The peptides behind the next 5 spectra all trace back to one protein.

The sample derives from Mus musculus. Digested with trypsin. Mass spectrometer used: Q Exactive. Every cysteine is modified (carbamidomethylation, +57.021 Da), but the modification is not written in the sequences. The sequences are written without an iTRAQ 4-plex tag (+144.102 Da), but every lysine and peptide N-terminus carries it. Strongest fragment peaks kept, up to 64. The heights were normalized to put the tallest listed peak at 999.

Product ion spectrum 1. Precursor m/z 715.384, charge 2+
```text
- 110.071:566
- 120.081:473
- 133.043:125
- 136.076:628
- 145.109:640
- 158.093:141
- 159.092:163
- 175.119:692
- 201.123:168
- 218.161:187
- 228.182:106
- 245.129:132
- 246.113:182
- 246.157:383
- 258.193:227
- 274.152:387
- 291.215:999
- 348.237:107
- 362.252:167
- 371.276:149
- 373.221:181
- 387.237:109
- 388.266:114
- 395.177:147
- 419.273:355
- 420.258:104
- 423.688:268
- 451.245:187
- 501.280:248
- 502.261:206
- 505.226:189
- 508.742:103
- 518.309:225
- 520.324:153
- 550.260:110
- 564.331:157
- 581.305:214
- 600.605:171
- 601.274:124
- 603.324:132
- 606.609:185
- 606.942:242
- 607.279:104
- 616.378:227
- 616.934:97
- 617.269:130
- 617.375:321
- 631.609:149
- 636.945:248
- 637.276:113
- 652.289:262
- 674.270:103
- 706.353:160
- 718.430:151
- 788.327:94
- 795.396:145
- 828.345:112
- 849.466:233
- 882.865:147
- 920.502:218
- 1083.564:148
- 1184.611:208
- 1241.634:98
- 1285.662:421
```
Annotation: 120.081 -> imm F, 136.076 -> imm Y, 145.109 -> tag ion, 158.093 -> y1-17, 175.119 -> y1, 218.161 -> a1, 246.157 -> b1, 501.280 -> y4-17, 518.309 -> y4, 581.305 -> b4, 617.375 -> y5, 718.430 -> y6, 849.466 -> y7, 920.502 -> y8, 1083.564 -> y9, 1184.611 -> y10
Best match: TTYAMTVPFVR [0.99]

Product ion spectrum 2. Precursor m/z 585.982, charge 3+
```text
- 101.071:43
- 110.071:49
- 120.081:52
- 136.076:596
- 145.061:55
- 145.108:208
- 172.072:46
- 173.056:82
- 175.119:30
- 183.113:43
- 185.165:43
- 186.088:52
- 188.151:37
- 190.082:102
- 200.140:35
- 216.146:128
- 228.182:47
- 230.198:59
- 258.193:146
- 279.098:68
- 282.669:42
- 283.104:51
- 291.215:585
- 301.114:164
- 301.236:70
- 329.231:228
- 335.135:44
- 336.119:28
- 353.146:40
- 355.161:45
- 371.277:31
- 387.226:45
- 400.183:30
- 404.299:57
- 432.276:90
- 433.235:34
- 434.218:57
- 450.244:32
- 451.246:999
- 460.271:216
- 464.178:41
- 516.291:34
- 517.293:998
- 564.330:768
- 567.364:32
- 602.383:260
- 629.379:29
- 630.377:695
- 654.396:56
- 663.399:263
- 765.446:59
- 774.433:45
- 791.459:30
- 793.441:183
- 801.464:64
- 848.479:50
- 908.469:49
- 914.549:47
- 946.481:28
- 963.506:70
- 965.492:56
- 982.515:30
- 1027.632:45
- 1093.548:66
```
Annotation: 101.071 -> imm Q, 136.076 -> imm Y, 145.061 -> int(N[+0.9840]G-28), 145.108 -> tag ion, 173.056 -> int(N[+0.9840]G), 186.088 -> int(GQ), 188.151 -> a1, 216.146 -> b1, 279.098 -> int(YN[+0.9840]), 282.669 -> y3^2, 291.215 -> y1, 301.114 -> int(N[+0.9840]GQ), 301.236 -> a2, 329.231 -> b2, 336.119 -> int(YN[+0.9840]G), 400.183 -> int(N[+0.9840]GQV), 432.276 -> a3, 433.235 -> y2-18, 434.218 -> y2-17, 451.246 -> y2, 460.271 -> b3, 464.178 -> int(YN[+0.9840]GQ), 517.293 -> b4, 564.330 -> y3, 602.383 -> a5, 630.377 -> b5, 663.399 -> y4, 765.446 -> a6, 774.433 -> y5-17, 791.459 -> y5, 793.441 -> b6, 848.479 -> y6, 908.469 -> b7, 946.481 -> y7-17, 963.506 -> y7, 965.492 -> b8, 1093.548 -> b9
Best match: ALMGLYN[+0.9840]GQVLCK [0.99]

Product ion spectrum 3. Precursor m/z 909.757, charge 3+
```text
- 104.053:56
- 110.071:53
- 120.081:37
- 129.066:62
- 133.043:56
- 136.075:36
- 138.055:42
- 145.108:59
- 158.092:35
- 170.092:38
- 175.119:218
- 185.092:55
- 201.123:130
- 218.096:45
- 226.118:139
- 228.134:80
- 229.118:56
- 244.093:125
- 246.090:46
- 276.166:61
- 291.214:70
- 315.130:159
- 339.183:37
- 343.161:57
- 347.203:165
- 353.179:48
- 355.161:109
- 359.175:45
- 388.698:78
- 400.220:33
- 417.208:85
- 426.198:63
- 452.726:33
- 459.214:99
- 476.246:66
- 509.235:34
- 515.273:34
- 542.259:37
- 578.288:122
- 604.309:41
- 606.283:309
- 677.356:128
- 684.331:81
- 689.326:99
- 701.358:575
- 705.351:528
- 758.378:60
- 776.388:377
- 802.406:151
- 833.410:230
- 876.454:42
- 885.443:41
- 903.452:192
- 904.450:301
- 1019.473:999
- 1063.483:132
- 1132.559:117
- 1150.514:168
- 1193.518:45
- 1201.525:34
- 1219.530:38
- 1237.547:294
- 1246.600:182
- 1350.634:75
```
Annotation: 104.053 -> imm M, 120.081 -> imm F, 129.066 -> int(AG), 133.043 -> imm C(cam), 145.108 -> tag ion, 158.092 -> y1-17, 175.119 -> y1, 201.123 -> int(LS), 218.096 -> int(NM-28), 226.118 -> int(PQ), 228.134 -> int(IN), 229.118 -> int(DI), 244.093 -> int(GAD), 246.090 -> int(NM), 276.166 -> y2, 315.130 -> int(AGAD), 343.161 -> int(DIN), 347.203 -> y3, 355.161 -> int(PQE), 359.175 -> int(INM), 426.198 -> int(PQEA), 459.214 -> b3, 476.246 -> y4, 578.288 -> a4, 604.309 -> y5, 606.283 -> b4, 677.356 -> a5, 684.331 -> y6-17, 701.358 -> y6, 705.351 -> b5, 758.378 -> b6-18, 776.388 -> b6, 802.406 -> y7, 833.410 -> b7, 876.454 -> a8, 885.443 -> y8-18, 903.452 -> y8, 904.450 -> b8, 1019.473 -> b9, 1063.483 -> y9, 1132.559 -> b10, 1150.514 -> y10, 1219.530 -> y11-18, 1237.547 -> y11, 1246.600 -> b11, 1350.634 -> y12
Best match: PGCFVAGADINMLSSCTTPQEATR [0.99]

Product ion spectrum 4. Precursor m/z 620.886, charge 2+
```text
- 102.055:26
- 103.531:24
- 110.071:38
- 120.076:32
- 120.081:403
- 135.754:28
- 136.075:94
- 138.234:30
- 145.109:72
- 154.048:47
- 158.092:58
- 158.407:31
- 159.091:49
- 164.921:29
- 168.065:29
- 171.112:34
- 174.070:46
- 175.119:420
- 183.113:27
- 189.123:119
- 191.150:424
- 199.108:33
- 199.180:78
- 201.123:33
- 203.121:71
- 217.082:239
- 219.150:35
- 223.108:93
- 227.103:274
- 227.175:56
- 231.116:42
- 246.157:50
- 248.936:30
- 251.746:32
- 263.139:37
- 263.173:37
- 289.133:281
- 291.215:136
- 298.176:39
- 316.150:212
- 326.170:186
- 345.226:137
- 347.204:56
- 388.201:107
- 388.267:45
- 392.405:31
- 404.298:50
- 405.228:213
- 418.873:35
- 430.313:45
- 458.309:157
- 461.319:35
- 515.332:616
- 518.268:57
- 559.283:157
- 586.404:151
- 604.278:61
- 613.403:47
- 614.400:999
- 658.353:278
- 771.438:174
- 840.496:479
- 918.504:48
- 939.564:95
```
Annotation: 102.055 -> imm E, 145.109 -> tag ion, 171.112 -> y2-18, 189.123 -> y2, 246.157 -> b1, 326.170 -> int(VPE), 345.226 -> b2, 430.313 -> a3, 458.309 -> b3, 515.332 -> b4, 586.404 -> a5, 614.400 -> b5, 840.496 -> b7, 939.564 -> b8
Best match: TVLGVPEVLLG [0.99]

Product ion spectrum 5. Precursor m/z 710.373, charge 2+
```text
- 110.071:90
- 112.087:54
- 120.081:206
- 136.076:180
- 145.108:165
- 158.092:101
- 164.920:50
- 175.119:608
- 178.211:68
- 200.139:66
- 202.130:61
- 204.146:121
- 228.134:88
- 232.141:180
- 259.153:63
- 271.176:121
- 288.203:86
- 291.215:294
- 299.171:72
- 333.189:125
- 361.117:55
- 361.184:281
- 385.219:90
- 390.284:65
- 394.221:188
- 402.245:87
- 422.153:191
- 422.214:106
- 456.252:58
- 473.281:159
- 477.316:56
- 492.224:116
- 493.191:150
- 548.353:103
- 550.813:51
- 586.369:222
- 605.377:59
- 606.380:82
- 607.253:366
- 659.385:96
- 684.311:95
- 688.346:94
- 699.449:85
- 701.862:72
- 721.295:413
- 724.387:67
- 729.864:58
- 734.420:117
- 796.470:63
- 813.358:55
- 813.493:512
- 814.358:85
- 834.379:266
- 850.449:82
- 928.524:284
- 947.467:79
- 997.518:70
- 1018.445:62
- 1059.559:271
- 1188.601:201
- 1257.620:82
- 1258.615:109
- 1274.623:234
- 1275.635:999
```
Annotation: 112.087 -> imm R-17, 145.108 -> tag ion, 158.092 -> y1-17, 175.119 -> y1, 200.139 -> int(NI-28), 204.146 -> a1, 228.134 -> int(NI), 232.141 -> b1, 271.176 -> y2-17, 288.203 -> y2, 299.171 -> int(LAN), 333.189 -> a2, 361.117 -> int(MDN), 361.184 -> b2, 385.219 -> y3-17, 402.245 -> y3, 456.252 -> y4-17, 473.281 -> y4, 492.224 -> b3, 586.369 -> y5, 607.253 -> b4, 699.449 -> y6, 701.862 -> precursor-17^2, 721.295 -> b5, 796.470 -> y7-17, 813.493 -> y7, 834.379 -> b6, 928.524 -> y8, 947.467 -> b7, 1059.559 -> y9, 1188.601 -> y10
Best match: SEMDNILANLR [0.99]

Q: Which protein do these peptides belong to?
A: Trifunctional enzyme subunit alpha, mitochondrial (Hadha, Q8BMS1).

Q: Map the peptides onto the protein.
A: PGCFVAGADINMLSSCTTPQEATR (95-118), TVLGVPEVLLG (167-177), TTYAMTVPFVR (269-279), ALMGLYNGQVLCK (338-350), SEMDNILANLR (650-660).

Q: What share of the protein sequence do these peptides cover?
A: They cover 9% of the protein, 70 of its 763 residues.